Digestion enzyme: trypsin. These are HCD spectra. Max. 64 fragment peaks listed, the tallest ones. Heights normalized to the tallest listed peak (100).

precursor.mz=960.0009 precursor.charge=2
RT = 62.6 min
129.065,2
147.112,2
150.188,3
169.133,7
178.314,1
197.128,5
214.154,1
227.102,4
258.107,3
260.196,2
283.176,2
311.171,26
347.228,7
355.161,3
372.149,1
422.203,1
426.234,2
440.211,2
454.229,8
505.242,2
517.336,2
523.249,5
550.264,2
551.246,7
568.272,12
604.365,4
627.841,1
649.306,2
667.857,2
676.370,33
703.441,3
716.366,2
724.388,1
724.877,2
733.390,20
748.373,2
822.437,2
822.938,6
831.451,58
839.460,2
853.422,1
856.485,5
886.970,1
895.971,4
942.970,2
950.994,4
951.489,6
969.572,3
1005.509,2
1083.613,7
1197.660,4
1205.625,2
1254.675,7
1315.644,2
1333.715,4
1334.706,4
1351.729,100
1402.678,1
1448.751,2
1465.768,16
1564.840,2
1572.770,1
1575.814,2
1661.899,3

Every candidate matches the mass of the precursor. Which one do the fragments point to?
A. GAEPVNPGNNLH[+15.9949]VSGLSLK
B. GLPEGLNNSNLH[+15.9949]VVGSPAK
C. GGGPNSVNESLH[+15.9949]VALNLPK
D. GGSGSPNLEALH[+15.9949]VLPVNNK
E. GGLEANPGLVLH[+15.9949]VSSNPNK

A
Per candidate, the matched b and y ions number 28 for A, 4 for B, 1 for C, 1 for D and 2 for E.

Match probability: 0.90
Labelled peaks: y1 +K 147.112, y2 +L 260.196, y3 +S 347.228, y5 +GL 517.336, y6 +S 604.365, y7 +V 703.441, y8 +H[+15.9949] 856.485, y9 +L 969.572, y10 +N 1083.613, y11 +N 1197.660, y12 +G 1254.675, y12²⁺ 627.841, y13 +P 1351.729, y13²⁺ 676.370, y14 +N 1465.768, y14²⁺ 733.390, y15 +V 1564.840, y16 +P 1661.899, y16²⁺ 831.451, y17²⁺ +E 895.971, b2 +GA 129.065, b3 +E 258.107, b4 +P 355.161, b5 +V 454.229, b6 +N 568.272, b13 1315.644, b14 +S 1402.678, b16 +GL 1572.770, y8-NH3 839.460, y13-H2O 1333.715, y13-NH3 1334.706, y13-NH3²⁺ 667.857, y14-NH3 1448.751, y14-H2O²⁺ 724.388, y14-NH3²⁺ 724.877, y16-H2O²⁺ 822.437, y16-NH3²⁺ 822.938, y17-H2O²⁺ 886.970, b6-H2O 550.264, b6-NH3 551.246, a5 426.234, prec-H2O²⁺ 950.994, prec-NH3²⁺ 951.489, PV-CO internal 169.133, PV internal 197.128, EP internal 227.102, PVN internal 311.171, EPVN internal 440.211, PGNNLH[+15.9949] internal 649.306